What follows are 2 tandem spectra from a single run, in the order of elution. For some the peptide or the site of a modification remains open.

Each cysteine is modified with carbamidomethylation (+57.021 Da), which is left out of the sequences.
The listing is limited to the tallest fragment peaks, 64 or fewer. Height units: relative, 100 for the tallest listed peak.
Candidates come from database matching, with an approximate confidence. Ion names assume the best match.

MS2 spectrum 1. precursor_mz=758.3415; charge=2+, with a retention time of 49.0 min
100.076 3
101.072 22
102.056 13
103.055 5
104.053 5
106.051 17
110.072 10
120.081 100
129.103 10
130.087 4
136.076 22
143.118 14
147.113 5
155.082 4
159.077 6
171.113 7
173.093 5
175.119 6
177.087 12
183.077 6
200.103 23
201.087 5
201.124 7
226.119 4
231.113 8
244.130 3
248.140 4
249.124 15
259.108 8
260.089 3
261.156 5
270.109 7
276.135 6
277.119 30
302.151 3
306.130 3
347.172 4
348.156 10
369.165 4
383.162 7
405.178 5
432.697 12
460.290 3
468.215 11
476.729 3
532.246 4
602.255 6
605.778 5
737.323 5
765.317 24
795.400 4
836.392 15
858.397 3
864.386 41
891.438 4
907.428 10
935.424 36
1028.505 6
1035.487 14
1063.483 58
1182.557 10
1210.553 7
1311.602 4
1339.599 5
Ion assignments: no assignments
Top hit: not identified
Precursor neutral mass: 1514.668 Da

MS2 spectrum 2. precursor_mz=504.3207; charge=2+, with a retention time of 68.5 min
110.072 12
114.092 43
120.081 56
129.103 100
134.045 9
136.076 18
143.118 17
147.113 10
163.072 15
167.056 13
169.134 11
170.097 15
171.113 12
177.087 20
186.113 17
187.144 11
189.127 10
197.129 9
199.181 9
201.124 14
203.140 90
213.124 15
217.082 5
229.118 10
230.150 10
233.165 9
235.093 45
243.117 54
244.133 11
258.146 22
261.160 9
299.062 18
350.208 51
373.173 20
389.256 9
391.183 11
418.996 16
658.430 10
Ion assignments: no assignments
Top hit: unassigned
Precursor neutral mass: 1006.627 Da

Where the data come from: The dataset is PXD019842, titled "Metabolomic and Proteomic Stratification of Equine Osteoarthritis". The sample was sourced from Equus caballus. Experimental condition: material: synovial fluid; extract: ProteoMiner depleted. Proteolytic enzyme: trypsin. The instrument was Q Exactive.